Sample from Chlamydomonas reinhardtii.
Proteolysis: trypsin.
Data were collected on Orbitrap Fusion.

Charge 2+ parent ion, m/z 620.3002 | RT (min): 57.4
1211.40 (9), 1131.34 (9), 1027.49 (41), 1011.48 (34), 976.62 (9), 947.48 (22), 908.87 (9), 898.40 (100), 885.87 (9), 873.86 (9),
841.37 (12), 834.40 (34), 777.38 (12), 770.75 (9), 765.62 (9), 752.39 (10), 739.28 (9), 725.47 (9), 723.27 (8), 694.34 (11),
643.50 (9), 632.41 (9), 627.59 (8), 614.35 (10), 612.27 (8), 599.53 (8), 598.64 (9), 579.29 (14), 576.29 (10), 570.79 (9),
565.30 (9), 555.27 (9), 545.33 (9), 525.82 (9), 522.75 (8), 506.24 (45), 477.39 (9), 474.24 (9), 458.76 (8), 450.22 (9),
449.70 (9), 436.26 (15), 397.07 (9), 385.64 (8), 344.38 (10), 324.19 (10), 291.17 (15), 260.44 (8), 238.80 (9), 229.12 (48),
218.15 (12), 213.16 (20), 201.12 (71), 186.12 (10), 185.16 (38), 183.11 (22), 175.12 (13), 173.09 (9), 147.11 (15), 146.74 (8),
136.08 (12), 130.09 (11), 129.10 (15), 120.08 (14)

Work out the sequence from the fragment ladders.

Precursor: m/z 620.3002; charge: 2+; neutral mass: 1238.586 Da.

The y ladder begins at 19.018 (water plus a proton) and is read from the C-terminus:
y1 147.11: +128.09 = K
y2 218.15: +71.04 = A
y4 436.26: +218.11 = tentatively A + F, order unknown
y5 565.30: +129.04 = E
y6 694.34: +129.04 = E
y7 841.37: +147.03 = M(+15.99)
y8 898.40: +57.03 = G
y9 1011.48: +113.08 = L/I
Whole peptide (MH+) minus the last y ion: 228.11 = tentatively D + L/I, or E + V, or M + P, order unknown

So far the sequence reads <gap 228.11>LGM(ox)EE<gap 218.11>AK, with masses in place of the unread parts. Leu and Ile weigh the same, so both are written L.

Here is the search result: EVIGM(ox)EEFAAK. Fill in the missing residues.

- EV: calculated 228.111, observed 228.11
- FA: calculated 218.106, observed 218.11
The whole peptide comes to 1238.585 Da, against 1238.586 measured.

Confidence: 0.99
Peak assignments: 120.08: imm(F) | 129.10: y1-H2O | 130.09: y1-NH3 | 147.11: y1 | 185.16: int. VI-CO | 201.12: a2 | 213.16: int. VI | 218.15: y2 | 229.12: b2 | 324.19: b3-H2O | 436.26: y4 | 449.70: y8²⁺ | 474.24: y9-CH4SO²⁺ | 506.24: y9²⁺ | 565.30: y5 | 694.34: y6 | 777.38: y7-CH4SO | 834.40: y8-CH4SO | 841.37: y7 | 898.40: y8 | 947.48: y9-CH4SO | 1011.48: y9